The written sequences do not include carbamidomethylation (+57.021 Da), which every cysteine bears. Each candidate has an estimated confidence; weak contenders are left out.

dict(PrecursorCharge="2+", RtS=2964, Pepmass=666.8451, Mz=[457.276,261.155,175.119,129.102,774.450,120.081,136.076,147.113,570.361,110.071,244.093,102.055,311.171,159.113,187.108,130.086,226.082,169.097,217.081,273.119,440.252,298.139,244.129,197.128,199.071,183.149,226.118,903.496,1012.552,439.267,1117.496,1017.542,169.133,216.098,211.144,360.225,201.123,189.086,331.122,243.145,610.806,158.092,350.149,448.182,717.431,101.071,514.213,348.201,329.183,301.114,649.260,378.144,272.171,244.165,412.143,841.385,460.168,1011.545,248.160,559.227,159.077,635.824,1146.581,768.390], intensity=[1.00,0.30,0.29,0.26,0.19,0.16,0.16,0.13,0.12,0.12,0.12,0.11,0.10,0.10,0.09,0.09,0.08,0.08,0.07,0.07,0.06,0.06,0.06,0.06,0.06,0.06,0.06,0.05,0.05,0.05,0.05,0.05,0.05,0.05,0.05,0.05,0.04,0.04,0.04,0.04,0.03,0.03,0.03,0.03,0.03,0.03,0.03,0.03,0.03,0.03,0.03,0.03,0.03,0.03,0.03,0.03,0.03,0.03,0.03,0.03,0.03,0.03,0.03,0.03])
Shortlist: {"VSENEGFIPVNK": "99%"}
Mods: none
Formula: C59H93N15O20
Precursor error: +2.6 ppm
Backbone bonds with an ion: 10 of 11
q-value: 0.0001
Organism: Homo sapiens
Precursor neutral mass: 1331.676 Da
Stretches of unproven order: V1-S2
Peak annotations:
102.055: immonium E
120.081: immonium F
129.102: y1-H2O
130.086: y1-NH3
147.113: y1
159.113: a2
169.097: b2-H2O
169.133: int. PV-CO
183.149: int. IP-CO
187.108: b2
189.086: int. SE-CO
197.128: int. PV
199.071: int. SE-H2O
211.144: int. IP
216.098: int. EN-CO
217.081: int. SE
226.082: int. EN-H2O
243.145: y2-H2O
244.093: int. EN
244.129: y2-NH3
261.155: y2
298.139: b3-H2O
301.114: int. NEG
311.171: int. PVN
331.122: int. SEN
360.225: y3
439.267: y4-H2O
440.252: y4-NH3
448.182: int. NEGF
457.276: y4
460.168: int. SENE
570.361: y5
717.431: y6
774.450: y7
903.496: y8
1017.542: y9
1146.581: y10

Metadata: Taxon: Homo sapiens. Sample conditions: strain: VCaP; material: prostate cancer cell line. Proteins were subjected to digestion with trypsin. Acquisition details: instrument Q Exactive Plus, fragmentation HCD.